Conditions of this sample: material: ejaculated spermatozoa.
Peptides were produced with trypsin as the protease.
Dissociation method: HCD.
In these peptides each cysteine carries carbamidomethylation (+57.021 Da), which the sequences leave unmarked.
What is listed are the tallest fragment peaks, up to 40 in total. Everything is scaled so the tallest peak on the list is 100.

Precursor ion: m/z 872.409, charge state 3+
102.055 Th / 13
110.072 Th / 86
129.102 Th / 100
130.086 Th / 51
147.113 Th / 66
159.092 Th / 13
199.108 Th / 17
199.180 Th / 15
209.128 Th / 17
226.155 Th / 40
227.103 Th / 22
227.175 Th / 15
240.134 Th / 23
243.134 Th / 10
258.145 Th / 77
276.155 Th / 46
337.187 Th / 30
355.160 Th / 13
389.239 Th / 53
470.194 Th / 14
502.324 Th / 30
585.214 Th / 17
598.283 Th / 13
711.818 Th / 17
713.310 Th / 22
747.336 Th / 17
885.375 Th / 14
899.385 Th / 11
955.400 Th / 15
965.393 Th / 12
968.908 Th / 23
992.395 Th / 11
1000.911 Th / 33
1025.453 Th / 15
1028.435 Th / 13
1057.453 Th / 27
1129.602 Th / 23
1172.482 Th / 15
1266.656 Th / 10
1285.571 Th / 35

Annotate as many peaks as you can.
102.055: Imm-E, 110.072: Imm-H, 129.102: y1-H2O, 130.086: y1-NH3, 147.113: y1, 159.092: Imm-W, 199.108: internal-PE-CO, 199.180: internal-LL-CO, 209.128: b2-NH3, 226.155: b2, 227.103: internal-PE, 227.175: internal-LL, 243.134: internal-LE, 258.145: y2-H2O, 276.155: y2, 337.187: b3-H2O, 355.160: internal-PEQ, 389.239: y3, 502.324: y4, 585.214: internal-PEQDD, 598.283: b5, 711.818: b12++, 713.310: b6, 747.336: b13++, 885.375: b15++, 899.385: b7, 965.393: b16++, 992.395: b17-NH3++, 1000.911: b17++, 1028.435: b8, 1057.453: b18++, 1172.482: b10, 1266.656: y11-CH4SO, 1285.571: b11

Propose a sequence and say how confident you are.
KPEQDDWESGLHAM[Oxidation]ECALLLEK [0.95]